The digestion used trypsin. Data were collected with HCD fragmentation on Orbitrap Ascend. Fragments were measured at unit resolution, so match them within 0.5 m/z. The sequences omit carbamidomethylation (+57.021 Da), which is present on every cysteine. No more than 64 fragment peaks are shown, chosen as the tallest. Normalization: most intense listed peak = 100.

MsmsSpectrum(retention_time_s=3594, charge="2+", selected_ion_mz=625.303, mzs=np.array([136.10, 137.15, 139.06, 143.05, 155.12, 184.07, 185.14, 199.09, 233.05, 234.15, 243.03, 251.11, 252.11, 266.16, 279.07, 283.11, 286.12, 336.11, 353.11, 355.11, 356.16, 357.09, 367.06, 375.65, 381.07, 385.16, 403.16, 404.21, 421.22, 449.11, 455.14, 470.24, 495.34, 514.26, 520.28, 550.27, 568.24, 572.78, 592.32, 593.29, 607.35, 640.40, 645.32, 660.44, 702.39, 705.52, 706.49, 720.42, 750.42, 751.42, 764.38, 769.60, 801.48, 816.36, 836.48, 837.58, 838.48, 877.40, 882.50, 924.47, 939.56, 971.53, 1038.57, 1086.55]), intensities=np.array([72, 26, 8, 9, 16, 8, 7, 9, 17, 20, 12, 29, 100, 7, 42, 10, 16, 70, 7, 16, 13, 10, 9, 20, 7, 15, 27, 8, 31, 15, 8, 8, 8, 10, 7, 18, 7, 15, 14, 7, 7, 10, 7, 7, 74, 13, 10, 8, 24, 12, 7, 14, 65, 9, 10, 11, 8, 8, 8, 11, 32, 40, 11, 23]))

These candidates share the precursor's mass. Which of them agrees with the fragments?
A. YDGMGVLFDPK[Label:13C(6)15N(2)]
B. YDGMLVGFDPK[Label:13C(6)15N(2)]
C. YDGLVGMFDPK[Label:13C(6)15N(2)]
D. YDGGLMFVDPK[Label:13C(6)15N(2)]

Choose C, YDGLVGMFDPK[Label:13C(6)15N(2)]. Matching the b and y ions to the spectrum gives 8 for A, 9 for B, 12 for C and 7 for D.

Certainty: confident
Annotated peaks: y1 (155.12), y2-H2O (234.15), a2 (251.11), y2 (252.11), b2 (279.07), b3 (336.11), y3 (367.06), a4 (421.22), b4 (449.11), y4 (514.26), a5 (520.28), y5 (645.32), y6 (702.39), y7 (801.48), y9 (971.53), y10 (1086.55)